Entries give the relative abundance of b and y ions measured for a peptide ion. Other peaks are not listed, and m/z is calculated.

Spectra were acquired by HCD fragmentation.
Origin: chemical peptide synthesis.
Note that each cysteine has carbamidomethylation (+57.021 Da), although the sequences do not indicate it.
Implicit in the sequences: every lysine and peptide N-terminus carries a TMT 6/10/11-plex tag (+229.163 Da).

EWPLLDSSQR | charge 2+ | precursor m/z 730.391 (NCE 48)
175.119 43 y1
303.178 7 y2
359.213 100 b1
390.210 6 y3
477.242 70 y4
545.292 39 b2
592.269 5 y5
642.345 10 b3
705.353 4 y6
755.429 14 b4
818.437 2 y7
868.513 2 b5
915.489 11 y8
983.540 5 b6
1101.569 3 y9

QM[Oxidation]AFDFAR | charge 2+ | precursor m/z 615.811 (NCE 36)
175.119 52 y1
246.156 5 y2
358.229 25 b1
393.224 100 y3
505.264 4 b2
508.251 4 y4
576.301 7 b3
655.320 5 y5
723.370 3 b4
726.357 14 y6
838.397 23 b5
873.392 2 y7
985.465 4 b6
1056.502 3 b7

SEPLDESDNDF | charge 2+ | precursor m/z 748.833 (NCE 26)
166.086 14 y1
281.113 21 y2
317.202 5 b1
395.156 6 y3
446.245 70 b2
510.183 2 y4
543.298 10 b3
597.215 5 y5
656.382 97 b4
771.409 100 b5
900.451 95 b6
987.483 34 b7
1051.422 5 y9
1102.510 36 b8
1216.553 18 b9
1331.580 12 b10